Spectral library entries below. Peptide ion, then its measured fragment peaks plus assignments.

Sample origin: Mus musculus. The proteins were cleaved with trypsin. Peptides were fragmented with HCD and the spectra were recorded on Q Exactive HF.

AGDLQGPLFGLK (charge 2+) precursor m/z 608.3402
244.093|1000 "b3"
120.081|830 "imm F"
731.446|694 "y7"
201.124|477 "int. DL-CO"
129.103|359 "y1-H2O"
329.182|345 "a4"
842.480|319 "y8-NH3"
317.219|285 "y3"
136.076|262
147.113|241 "y1"
464.287|216 "y4"
143.118|192 "int. GL-CO"
129.066|174 "b2"
229.118|162 "int. DL"
674.425|160 "y6"
199.181|160
130.086|159 "y1-NH3"
242.150|156 "int. LQ"
173.129|154
311.172|153
159.092|140
357.176|139 "b4"
175.119|121
859.506|119 "y8"
215.139|117
171.113|107 "int. GL"
183.113|100
166.086|99
197.129|93
187.144|92
191.118|92
159.077|91
351.203|90
240.134|87
841.500|83
237.123|82
286.141|79 "int. GDL"
233.165|78
557.348|77
183.149|74
Confidence: 99%

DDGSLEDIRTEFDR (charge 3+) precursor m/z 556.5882
468.748|1000 "y7 2+"
129.102|937
120.081|918 "imm F"
201.123|723 "int. SL"
185.056|670
175.119|631 "y1"
183.113|471 "int. SL-H2O"
719.353|466 "y12 2+"
136.076|409
231.062|365 "b2"
203.066|314 "a2"
187.108|273
647.325|260 "y10 2+"
204.134|245
211.107|211
317.218|206
590.784|196 "y9 2+"
173.129|171 "int. SL-CO"
147.113|168
272.124|168
130.086|164
632.324|153
339.202|152
868.451|145
215.139|131 "int. LE-CO"
186.123|126
731.391|116
243.133|112 "int. LE"
526.260|111 "y8 2+"
197.128|111
199.181|110
143.118|109
288.083|107 "b3"
690.841|105 "y11 2+"
156.077|105
159.092|101
215.102|101
339.093|100
667.304|100 "y5"
240.134|98
Confidence: 99%

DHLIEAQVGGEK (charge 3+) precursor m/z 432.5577
120.081|1000
191.118|568
366.177|545 "b3"
136.076|534
129.102|527 "y1-H2O"
207.113|499
390.198|456 "y4"
253.093|424 "b2"
187.144|392
649.318|367
147.113|365 "y1"
130.086|293 "y1-NH3"
645.358|288
219.113|264
489.268|256 "y5"
630.395|234
608.305|225 "b5"
142.123|223
260.196|222
517.310|199
325.162|197
215.139|192
175.119|172
479.261|164 "b4"
574.323|157
258.145|151 "y2-H2O"
503.283|149
173.129|146
600.298|140 "y6-NH3"
217.134|139
183.113|129
402.283|114
201.124|113
679.340|106 "b6"
265.118|104
276.156|104 "y2"
244.093|101 "int. GGE"
387.187|101
130.050|98
240.134|94 "b4 2+"
Confidence: 99%